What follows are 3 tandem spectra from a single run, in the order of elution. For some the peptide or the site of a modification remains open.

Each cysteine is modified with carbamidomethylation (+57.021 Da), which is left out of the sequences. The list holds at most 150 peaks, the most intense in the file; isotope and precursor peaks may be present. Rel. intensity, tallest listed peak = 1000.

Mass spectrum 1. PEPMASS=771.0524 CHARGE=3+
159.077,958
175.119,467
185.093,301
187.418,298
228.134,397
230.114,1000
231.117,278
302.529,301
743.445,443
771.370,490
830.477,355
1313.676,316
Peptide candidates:
#1 TGAAPERM(ox)FEATTTSGLVDALR at M+1: 0.60
#2 something else: 0.40
Labelled peaks: 175.119 is y1 +R, 743.445 is y7, 830.477 is y8 +S, 159.077 is b2 +TG, 230.114 is b3 +A, 231.117 is b3 iso1

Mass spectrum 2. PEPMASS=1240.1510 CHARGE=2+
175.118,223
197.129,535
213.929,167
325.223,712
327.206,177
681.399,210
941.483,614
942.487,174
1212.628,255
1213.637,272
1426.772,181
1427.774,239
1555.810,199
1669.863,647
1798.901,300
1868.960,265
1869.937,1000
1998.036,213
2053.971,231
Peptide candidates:
#1 EGVPVKAENQ(deam)TLATVTLQNYFR: 0.80
#2 EGVPVKAEN(deam)QTLATVTLQNYFR: 0.10
Labelled peaks (first sequence): 175.118 is y1 +R, 941.483 is y7, 1212.628 is y10 +ATV, 1426.772 is y12 +TL, 1555.810 is y13 +Q(deam), 1669.863 is y14 +N, 1798.901 is y15 +E, 1869.937 is y16 +A, 1998.036 is y17 +K, 681.399 is b7, 197.129 is int. VP, 325.223 is int. PVK, 942.487 is y7 iso1, 1213.637 is y10 iso1, 1427.774 is y12 iso1

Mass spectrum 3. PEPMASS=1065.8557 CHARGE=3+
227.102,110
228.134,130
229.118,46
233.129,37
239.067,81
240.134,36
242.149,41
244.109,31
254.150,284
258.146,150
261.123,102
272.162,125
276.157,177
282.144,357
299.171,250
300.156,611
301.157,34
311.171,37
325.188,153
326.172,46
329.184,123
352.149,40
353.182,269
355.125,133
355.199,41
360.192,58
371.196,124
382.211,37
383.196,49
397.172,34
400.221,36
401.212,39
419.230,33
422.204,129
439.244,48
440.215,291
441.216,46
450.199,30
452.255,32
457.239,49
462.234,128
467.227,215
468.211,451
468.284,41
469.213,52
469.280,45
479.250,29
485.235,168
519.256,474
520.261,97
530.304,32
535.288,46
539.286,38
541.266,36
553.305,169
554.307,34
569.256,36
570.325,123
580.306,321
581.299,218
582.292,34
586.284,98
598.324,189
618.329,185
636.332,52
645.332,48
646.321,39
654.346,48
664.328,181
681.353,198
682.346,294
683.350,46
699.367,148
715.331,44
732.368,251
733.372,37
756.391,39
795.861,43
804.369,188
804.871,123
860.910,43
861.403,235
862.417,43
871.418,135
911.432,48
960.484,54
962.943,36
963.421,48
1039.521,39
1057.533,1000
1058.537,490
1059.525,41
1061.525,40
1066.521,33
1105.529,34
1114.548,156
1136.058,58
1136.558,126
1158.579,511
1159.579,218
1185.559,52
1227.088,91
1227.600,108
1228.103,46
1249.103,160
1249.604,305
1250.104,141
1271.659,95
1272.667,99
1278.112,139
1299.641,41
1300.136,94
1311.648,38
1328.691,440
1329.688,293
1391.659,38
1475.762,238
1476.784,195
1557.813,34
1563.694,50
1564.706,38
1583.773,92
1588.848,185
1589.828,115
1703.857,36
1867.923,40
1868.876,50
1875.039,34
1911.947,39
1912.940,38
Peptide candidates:
#1 EGLANLTPEPYVGLDLFGITPVENVGWEK with a calcium ion in place of two protons (+37.947 Da) (unlocalised): 0.90
Labelled peaks: 276.157 is y2 +EK, 462.234 is y3 +W, 519.256 is y4 +G, 618.329 is y5 +V, 732.368 is y6 +N, 861.403 is y7 +E, 960.484 is y8 +V, 1057.533 is y9 +P, 1158.579 is y10 +T, 1271.659 is y11 +I, 636.332 is y11++, 1328.691 is y12 +G, 1475.762 is y13 +F, 1588.848 is y14 +L, 871.418 is y15++ +D(ca), 1911.947 is y17 +GL, 1136.058 is y20++ +PYV, 1249.103 is y22++ +PE, 1299.641 is y23++ +T, 300.156 is b3 +EGL, 371.196 is b4 +A, 485.235 is b5 +N, 598.324 is b6 +L, 699.367 is b7 +T, 1185.559 is b11, 258.146 is y2-H2O, 715.331 is y6-NH3, 422.204 is y7-H2O++, 1039.521 is y9-H2O, 1311.648 is y12-NH3, 282.144 is b3-H2O, 353.182 is b4-H2O, 467.227 is b5-H2O, 468.211 is b5-NH3, 580.306 is b6-H2O, 581.299 is b6-NH3, 681.353 is b7-H2O, 682.346 is b7-NH3, 272.162 is a3, 457.239 is a5, 570.325 is a6, 227.102 is int. PE, 228.134 is int. NL, 229.118 is int. VE, 233.129 is int. PY-CO, 242.149 is int. GLA, 244.109 is int. GW, 261.123 is int. PY, 299.171 is int. LAN, 311.171 is int. NLT-H2O, 326.172 is int. PVE, 329.184 is int. NLT, 360.192 is int. PYV, 400.221 is int. ANLT, 419.230 is int. FGIT, 440.215 is int. PVEN, 539.286 is int. PVENV, 586.284 is int. PEPYV, 301.157 is b3 iso1, 441.216 is int. PVEN iso1, 469.213 is b5-NH3 iso1, 520.261 is y4 iso1, 683.350 is b7-NH3 iso1, 733.372 is y6 iso1, 1058.537 is y9 iso1, 1136.558 is y20++ iso1, 1159.579 is y10 iso1, 1249.604 is y22++ iso1, 1250.104 is y22++ iso2, 1272.667 is y11 iso1, 1300.136 is y23++ iso1, 1329.688 is y12 iso1, 1912.940 is y17 iso1

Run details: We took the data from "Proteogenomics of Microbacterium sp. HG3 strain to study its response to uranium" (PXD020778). Sample origin: Microbacterium sp. Sample conditions: strain: HG3. Protein cleavage by trypsin. Spectrometer: Q Exactive HF.